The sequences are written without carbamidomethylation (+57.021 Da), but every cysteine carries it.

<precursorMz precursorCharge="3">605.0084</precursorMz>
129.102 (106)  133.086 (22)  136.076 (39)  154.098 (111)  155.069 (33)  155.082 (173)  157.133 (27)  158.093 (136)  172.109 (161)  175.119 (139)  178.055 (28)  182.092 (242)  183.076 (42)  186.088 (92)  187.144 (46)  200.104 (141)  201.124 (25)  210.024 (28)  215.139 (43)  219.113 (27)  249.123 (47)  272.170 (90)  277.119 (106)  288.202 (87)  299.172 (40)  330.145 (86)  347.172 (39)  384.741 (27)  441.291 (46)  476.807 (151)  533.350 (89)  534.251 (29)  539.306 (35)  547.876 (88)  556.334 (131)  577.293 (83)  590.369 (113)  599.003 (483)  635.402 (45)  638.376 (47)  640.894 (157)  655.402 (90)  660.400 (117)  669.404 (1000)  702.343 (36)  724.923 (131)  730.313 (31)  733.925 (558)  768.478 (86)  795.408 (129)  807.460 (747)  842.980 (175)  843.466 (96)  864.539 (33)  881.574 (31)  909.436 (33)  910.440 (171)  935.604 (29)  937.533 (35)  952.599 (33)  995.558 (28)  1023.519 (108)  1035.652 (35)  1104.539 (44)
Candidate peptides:
#1 QAFEGTNIALLVGARPR (confidence 0.99)
Modifications: none; Chemical formula: C80H133N25O23; Monoisotopic mass: 1812.0006 Da; Bonds covered: 14 of 16; Protein: Malate dehydrogenase (mdh, A0A9R0NYX6); Protein's organism: Amycolatopsis mediterranei; Precursor neutral mass: 1812.003 Da; Order not fixed by the main ion series: G13-R15
Peak annotations: 158.09 (y1-NH3) | 172.11 (a2) | 175.12 (y1) | 182.09 (b2-H2O) | 183.08 (b2-NH3) | 200.10 (b2) | 219.11 (internal AF) | 249.12 (internal FE-CO) | 272.17 (y2) | 277.12 (internal FE) | 299.17 (internal NIA) | 330.15 (b3-NH3) | 347.17 (b3) | 384.74 (y7 2+) | 441.29 (y8 2+) | 476.81 (y9 2+) | 533.35 (y10 2+) | 539.31 (y5-NH3) | 556.33 (y5) | 590.37 (y11 2+) | 599.00 (precursor-H2O 3+) | 638.38 (y6-NH3) | 640.89 (y12 2+) | 655.40 (y6) | 660.40 (y13-H2O 2+) | 669.40 (y13 2+) | 724.92 (y14-H2O 2+) | 730.31 (b7-H2O) | 733.93 (y14 2+) | 768.48 (y7) | 807.46 (y15 2+) | 842.98 (y16 2+) | 864.54 (y8-NH3) | 881.57 (y8) | 952.60 (y9)

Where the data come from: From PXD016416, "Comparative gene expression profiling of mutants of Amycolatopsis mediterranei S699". Species sampled: Amycolatopsis mediterranei S699. Recorded for this sample: material: cells. The digesting enzyme was trypsin. The instrument used was Q Exactive.